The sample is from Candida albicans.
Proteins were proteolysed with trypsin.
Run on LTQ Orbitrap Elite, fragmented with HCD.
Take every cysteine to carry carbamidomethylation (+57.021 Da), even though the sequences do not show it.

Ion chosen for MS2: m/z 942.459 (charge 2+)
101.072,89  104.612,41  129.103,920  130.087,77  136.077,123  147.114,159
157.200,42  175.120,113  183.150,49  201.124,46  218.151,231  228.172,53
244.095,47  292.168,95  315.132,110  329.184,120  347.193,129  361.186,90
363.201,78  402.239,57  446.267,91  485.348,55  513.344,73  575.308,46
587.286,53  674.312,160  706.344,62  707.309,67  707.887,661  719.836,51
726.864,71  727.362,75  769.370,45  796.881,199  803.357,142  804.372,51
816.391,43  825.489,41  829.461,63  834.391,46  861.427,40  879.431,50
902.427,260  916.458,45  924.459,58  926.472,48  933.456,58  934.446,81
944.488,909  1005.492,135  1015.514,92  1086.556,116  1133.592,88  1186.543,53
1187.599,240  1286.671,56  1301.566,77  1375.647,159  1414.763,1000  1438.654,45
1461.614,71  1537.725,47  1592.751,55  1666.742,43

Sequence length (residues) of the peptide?
16 residues in total.

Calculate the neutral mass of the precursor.
1882.903 Da, obtained as 2 × (m/z − 1.00728).

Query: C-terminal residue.
K, lysine.

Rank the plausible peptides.
YKSENEKGEIMEVEAK (0.99)

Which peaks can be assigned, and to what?
129.10,y1-H2O
130.09,y1-NH3
136.08,imm. Y
147.11,y1
201.12,y2-NH3
218.15,y2
292.17,b2
329.18,y3-H2O
347.19,y3
361.19,b3-H2O
446.27,y4
575.31,y5
706.34,y6
719.84,b12²⁺
769.37,b13²⁺
796.88,y14²⁺
861.43,b7-H2O
879.43,b7
933.46,p-H2O²⁺
1005.49,y9
1133.59,y10
1438.65,b12
1537.73,b13
1592.75,y14
1666.74,b14

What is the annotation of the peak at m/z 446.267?
The peak at m/z 446.267 is y4: the last 4 residues (VEAK), charge 1+.

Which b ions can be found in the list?
b2, b7, b12, b13 and b14.

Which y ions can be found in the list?
y1, y2, y3, y4, y5, y6, y9, y10 and y14.

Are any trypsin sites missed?
The missed-cleavage count is 2, with no cut after K2 and K7.